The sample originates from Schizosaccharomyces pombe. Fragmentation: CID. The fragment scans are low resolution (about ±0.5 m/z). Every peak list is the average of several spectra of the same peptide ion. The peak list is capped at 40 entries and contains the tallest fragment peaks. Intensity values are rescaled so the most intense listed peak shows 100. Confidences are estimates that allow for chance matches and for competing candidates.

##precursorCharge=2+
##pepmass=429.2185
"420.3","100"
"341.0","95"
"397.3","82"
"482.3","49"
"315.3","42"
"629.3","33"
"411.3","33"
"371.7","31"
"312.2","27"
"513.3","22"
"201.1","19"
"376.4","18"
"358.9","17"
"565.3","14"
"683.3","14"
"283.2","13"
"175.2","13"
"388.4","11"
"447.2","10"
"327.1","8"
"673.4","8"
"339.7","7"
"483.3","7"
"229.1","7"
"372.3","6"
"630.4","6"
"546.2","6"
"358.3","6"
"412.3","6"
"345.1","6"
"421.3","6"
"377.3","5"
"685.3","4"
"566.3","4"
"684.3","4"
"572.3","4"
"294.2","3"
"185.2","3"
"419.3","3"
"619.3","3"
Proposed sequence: DLM(+15.99)AVHR, near certain, 99%
Mods: oxidation on M3
Chemical formula: C35H60N12O11S
Explained intensity: 55%
Bonds covered: 6 of 6
From protein: Carbamoyl phosphate synthase arginine-specific large chain, mitochondrial (arg4, O94313)
Position in protein: 955-961
Order taken from the database: none
Assigned peaks:
* 175.2 = y1
* 201.1 = a2
* 229.1 = b2
* 294.2 = y2-H2O
* 312.2 = y2
* 315.3 = y5++
* 358.3 = b3-H2O
* 371.7 = y6++
* 411.3 = y3
* 412.3 = y3 isotope
* 419.3 = a4
* 420.3 = prec-H2O++
* 447.2 = b4
* 482.3 = y4
* 483.3 = y4 isotope
* 546.2 = b5
* 629.3 = y5
* 630.4 = y5 isotope
* 683.3 = b6
* 684.3 = b6 isotope